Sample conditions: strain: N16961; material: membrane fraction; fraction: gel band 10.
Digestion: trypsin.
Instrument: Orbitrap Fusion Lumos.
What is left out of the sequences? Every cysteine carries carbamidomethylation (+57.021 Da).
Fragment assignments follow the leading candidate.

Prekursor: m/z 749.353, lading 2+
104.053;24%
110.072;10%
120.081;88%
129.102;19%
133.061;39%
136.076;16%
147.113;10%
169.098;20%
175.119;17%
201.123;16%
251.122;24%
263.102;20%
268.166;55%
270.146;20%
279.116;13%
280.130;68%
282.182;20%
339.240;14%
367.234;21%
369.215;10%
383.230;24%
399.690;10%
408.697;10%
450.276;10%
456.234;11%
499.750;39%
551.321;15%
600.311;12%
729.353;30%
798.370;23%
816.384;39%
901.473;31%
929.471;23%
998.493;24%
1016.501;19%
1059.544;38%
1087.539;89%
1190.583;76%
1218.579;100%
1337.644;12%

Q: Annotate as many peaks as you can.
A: immonium M (104.05), immonium F (120.08), y1 (133.06), IS internal (201.12), MF-CO internal (251.12), y2-NH3 (263.10), MF internal (279.12), y2 (280.13), b7-H2O^2+ (399.69), b7^2+ (408.70), b8-H2O^2+ (456.23), b9-H2O^2+ (499.75), b5 (600.31), b6 (729.35), b7-H2O (798.37), b7 (816.38), a8 (901.47), b8 (929.47), b9-H2O (998.49), b9 (1016.50), a10 (1059.54), b10 (1087.54), a11 (1190.58), b11 (1218.58)

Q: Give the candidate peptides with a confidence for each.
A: RISNEESISAMFN
Probability: 99%
Other candidates: n/a

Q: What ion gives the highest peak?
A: You are looking at b11 at m/z 1218.579, which corresponds to the first 11 residues (RISNEESISAM), charge 1+.

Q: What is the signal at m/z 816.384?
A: The peak at m/z 816.384 is b7: the first 7 residues (RISNEES), charge 1+.

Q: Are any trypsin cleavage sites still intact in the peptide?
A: 1 altogether: after R1.

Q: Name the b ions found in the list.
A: b5, b6, b7, b8, b9, b10 and b11.